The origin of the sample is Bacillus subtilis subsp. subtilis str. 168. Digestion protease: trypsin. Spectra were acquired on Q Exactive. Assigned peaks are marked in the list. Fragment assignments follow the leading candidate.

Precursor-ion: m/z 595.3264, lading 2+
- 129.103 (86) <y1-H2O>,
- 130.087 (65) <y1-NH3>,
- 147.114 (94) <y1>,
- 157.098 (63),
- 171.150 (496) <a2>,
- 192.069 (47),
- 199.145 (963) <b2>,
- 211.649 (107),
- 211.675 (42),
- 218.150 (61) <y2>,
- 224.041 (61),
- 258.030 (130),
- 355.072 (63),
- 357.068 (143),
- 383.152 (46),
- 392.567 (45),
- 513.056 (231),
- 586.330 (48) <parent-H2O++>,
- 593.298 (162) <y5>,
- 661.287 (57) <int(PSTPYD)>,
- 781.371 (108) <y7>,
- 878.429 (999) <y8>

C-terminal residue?
K, lysine.

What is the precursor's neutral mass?
Neutral mass: 1188.638 Da; formula: (m/z − 1.00728) × 2.

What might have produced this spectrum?
#1 VVIPSTPYDAK | near certain, 99%

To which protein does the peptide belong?
Pyruvate dehydrogenase E1 component subunit beta (pdhB, P21882), residues 145 to 155.

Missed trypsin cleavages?
Zero.

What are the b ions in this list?
b2.

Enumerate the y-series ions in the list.
y1, y2, y5, y7 and y8.